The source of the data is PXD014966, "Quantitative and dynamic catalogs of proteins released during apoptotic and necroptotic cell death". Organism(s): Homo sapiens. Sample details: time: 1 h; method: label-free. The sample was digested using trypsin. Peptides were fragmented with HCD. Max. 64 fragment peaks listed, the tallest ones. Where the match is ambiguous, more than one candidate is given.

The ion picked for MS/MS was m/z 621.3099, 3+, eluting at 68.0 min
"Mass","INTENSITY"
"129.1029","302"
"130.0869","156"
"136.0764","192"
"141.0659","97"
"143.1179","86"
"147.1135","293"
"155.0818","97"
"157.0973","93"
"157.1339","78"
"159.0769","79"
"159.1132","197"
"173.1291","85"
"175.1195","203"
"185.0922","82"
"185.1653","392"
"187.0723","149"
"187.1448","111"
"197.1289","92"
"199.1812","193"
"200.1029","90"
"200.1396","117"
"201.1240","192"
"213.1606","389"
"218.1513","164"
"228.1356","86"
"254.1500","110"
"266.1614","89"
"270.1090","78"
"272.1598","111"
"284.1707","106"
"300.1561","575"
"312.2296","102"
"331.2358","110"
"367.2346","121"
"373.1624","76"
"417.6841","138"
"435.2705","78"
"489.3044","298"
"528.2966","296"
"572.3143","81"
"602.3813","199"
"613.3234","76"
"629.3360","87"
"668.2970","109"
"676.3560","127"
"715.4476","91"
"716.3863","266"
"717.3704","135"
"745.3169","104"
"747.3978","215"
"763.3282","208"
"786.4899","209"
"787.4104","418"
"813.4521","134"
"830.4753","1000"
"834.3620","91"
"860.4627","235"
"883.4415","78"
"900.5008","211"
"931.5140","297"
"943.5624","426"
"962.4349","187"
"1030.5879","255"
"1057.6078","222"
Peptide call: SPGDFTSAAQLASTPFHK, probability 99%
Mods: none | Formula: C83H124N22O27 | Theoretical neutral mass: 1860.9006 Da | Precursor mass error: +3.9 ppm | Bond coverage: 10 of 17 | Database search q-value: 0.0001 | From protein: Mitotic checkpoint serine/threonine-protein kinase BUB1 (BUB1, O43683) | Position in protein: 596-613 | Protein's organism: Homo sapiens | Precursor neutral mass: 1860.908 Da | Stretches of unproven order: S1-P2, G3-A8, P15-F16
Fragment annotation:
mz,ion
787.4104,y7
129.1029,y1-H2O
528.2966,y4
147.1135,y1
716.3863,y6
900.5008,y8
763.3282,b8
962.4349,b10
130.0869,y1-NH3
272.1598,internal LAS
254.1500,internal LAS-H2O
284.1707,y2
745.3169,b8-H2O
157.0973,a2
834.3620,b9
266.1614,y2-H2O
629.3360,y5
185.0922,b2
270.1090,internal PGD
Probably mixed in: ADLINNLGTIAK/2 at m/z 621.85, with b2 187.0723, y2 218.1513, b3 300.1561, y3 331.2358, y5 489.3044, y8 830.4753, y9 943.5624